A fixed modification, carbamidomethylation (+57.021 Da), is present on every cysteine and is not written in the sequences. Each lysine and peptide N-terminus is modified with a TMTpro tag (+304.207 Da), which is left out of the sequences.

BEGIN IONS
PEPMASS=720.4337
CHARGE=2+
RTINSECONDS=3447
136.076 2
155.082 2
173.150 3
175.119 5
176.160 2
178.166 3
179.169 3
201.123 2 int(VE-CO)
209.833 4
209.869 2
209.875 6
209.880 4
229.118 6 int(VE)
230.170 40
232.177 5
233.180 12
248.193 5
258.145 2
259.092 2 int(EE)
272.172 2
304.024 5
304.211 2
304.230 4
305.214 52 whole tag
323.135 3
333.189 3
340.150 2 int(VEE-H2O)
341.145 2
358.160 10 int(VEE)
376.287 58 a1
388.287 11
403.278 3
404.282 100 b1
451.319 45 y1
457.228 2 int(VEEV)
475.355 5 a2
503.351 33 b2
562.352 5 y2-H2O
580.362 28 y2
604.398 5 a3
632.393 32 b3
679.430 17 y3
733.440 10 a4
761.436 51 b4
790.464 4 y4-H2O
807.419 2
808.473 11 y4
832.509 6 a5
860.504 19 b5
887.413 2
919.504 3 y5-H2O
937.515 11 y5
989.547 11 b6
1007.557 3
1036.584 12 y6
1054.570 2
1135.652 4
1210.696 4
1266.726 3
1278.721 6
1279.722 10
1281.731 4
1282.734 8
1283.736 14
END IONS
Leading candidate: VVEEVEK - very high, 99%
Modifications: only the fixed ones
Mass error: +0.0 ppm
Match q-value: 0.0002
Residues the ladder does not order: none

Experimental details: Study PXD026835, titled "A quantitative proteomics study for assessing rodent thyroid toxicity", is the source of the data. The sample was prepared from Rattus norvegicus. Sample conditions: strain: Wistar (RjHan:WI), male; material: liver; fraction: 2. Proteins were cut into peptides with trypsin. The fragmentation method was HCD, and the measurements were made on Q Exactive HF.